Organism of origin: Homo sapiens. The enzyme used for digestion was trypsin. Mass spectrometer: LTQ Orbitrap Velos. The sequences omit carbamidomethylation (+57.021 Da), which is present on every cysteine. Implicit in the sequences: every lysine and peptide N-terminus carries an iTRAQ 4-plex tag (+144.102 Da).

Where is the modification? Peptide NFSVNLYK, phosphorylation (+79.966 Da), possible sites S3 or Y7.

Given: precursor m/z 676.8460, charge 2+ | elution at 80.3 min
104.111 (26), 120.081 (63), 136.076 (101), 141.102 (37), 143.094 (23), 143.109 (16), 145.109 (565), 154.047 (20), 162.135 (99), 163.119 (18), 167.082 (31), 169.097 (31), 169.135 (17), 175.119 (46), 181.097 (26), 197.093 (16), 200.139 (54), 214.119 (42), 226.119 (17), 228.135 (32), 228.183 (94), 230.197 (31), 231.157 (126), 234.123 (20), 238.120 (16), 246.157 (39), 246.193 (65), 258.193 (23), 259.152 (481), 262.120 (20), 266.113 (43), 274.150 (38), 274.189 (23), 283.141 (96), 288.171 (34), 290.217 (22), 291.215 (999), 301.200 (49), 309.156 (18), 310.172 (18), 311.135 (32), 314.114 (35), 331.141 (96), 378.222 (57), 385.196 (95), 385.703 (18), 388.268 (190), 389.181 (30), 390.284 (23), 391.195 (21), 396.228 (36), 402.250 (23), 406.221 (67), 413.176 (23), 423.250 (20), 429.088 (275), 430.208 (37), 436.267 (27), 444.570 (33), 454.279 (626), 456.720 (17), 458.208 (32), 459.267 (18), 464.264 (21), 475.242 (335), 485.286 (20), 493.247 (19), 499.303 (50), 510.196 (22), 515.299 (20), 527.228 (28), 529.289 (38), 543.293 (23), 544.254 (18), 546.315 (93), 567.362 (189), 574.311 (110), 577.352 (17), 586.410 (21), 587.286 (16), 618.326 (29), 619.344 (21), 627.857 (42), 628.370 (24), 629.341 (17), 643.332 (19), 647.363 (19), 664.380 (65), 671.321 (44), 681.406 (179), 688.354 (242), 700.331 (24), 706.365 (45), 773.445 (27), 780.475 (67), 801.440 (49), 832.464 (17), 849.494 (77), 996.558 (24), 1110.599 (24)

The ions y(2) at 454.279, y(3) at 567.362 and y(4) at 681.406 fit S3 and not Y7. Assigned site S3: NFS[Phospho]VNLYK.

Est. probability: 0.99
Identified fragments: 291.22 y(1); 454.28 y(2); 567.36 y(3); 681.41 y(4); 780.48 y(5); 259.15 b(1); 406.22 b(2); 274.19 y(1)-NH3; 436.27 y(2)-H2O; 664.38 y(4)-NH3; 849.49 y(6)-H3PO4; 996.56 y(7)-H3PO4; 475.24 b(3)-H3PO4; 574.31 b(4)-H3PO4; 688.35 b(5)-H3PO4; 801.44 b(6)-H3PO4; 231.16 a(1); 378.22 a(2); 627.86 precursor-H3PO4++; 200.14 NL-CO internal; 214.12 VN internal; 228.14 NL internal; 391.20 NLY internal; 120.08 imm. F; 136.08 imm. Y; 145.11 tag ion